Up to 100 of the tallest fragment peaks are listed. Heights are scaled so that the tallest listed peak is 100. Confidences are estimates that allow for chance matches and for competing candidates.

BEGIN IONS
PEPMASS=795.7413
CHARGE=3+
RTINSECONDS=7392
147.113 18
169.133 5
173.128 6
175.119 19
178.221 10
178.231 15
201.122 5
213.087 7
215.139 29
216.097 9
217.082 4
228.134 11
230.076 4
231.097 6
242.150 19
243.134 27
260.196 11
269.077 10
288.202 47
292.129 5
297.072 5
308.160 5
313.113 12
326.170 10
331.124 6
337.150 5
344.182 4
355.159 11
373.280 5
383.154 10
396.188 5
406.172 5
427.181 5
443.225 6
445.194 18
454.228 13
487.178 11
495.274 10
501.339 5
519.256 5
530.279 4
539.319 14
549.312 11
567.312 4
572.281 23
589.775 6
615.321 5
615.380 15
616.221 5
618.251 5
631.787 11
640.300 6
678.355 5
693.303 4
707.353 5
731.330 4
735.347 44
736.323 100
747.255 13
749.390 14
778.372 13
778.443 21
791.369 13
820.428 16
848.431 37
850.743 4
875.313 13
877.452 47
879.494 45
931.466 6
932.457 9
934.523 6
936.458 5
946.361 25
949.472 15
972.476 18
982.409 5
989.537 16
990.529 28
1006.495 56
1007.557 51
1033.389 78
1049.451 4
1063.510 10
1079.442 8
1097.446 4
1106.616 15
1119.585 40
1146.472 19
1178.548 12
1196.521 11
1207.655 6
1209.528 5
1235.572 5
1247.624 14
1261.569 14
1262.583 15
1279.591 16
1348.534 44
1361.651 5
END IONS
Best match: IASHYYITNDTVQTYNQLLK - 99%
Modifications: none
Elemental formula: C108H165N27O34
Theoretical neutral mass: 2384.2012 Da
Share of listed intensity explained: 34%
Protein match: U5 small nuclear ribonucleoprotein 200 kDa helicase (Snrnp200, Q6P4T2)
Taxon: Mus musculus
Measured neutral mass: 2384.202 Da
Peak assignments: y1+ at 147.113, y2+ at 260.196, y3+ at 373.280, y4+ at 501.339, y5+ at 615.380, y6+ at 778.443, y7+ at 879.494, y8+ at 1007.557, y9+ at 1106.616, y10+ at 1207.655, b5+ at 572.281, b6+ at 735.347, b7+ at 848.431, b8+ at 949.472, b9+ at 1063.510, b10+ at 1178.548, b10++ at 589.775, b11+ at 1279.591, b11++ at 640.300, y8-H2O+ at 989.537, y8-NH3+ at 990.529, y8-H2O++ at 495.274, b8-H2O+ at 931.466, b11-H2O+ at 1261.569, b11-NH3+ at 1262.583, b11-NH3++ at 631.787, b12-NH3+ at 1361.651, a6+ at 707.353, a7+ at 820.428, TND-H2O internal at 313.113, TND internal at 331.124, YNQ internal at 406.172, YNQL internal at 519.256

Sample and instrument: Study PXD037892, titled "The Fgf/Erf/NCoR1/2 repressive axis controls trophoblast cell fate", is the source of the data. This sample is of Mus musculus origin. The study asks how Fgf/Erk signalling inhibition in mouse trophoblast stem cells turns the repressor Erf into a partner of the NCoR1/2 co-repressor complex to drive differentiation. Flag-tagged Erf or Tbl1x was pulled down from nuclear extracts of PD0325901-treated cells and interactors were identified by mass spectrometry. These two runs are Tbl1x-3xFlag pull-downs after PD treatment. Sample details: strain: TSGFP trophoblast stem cell line; material: trophoblast stem cells; genotype: Tbl1x-3xFlag overexpression; treatment: PD0325901; dose: 3 µM; extract: anti-FLAG co-immunoprecipitation of nuclear extract, on-bead digest; method: Orbitrap Fusion Lumos. Proteins were cut into peptides with trypsin. Spectra were acquired by HCD fragmentation.